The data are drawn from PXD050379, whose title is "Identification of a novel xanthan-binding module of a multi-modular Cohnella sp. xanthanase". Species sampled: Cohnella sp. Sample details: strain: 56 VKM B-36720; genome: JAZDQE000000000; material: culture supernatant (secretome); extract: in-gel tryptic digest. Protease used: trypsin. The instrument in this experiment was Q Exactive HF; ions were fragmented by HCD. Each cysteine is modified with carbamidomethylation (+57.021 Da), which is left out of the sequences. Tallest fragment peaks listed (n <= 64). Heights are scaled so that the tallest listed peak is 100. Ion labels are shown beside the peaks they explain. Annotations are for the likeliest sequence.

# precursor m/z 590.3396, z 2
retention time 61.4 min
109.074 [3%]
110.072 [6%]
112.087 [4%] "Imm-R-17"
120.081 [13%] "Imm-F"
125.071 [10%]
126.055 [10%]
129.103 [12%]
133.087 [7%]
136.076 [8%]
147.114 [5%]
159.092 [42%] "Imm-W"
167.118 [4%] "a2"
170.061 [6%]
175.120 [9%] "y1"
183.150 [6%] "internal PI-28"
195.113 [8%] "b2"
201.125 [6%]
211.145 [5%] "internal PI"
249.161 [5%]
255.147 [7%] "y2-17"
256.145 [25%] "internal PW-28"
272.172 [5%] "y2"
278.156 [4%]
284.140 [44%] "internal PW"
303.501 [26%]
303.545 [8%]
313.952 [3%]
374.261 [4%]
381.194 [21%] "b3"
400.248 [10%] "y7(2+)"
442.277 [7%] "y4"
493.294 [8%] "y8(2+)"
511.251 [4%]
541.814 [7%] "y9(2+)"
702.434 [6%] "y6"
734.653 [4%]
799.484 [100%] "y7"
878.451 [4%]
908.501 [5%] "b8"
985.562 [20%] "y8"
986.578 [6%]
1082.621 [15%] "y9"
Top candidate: PPWPIFGLPR
Probability correct: 99%
Alternatives: none in contention
PTMs: none
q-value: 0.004
Observed mass: 1178.665 Da
Stretches of unproven order: I5-F6, G7-L8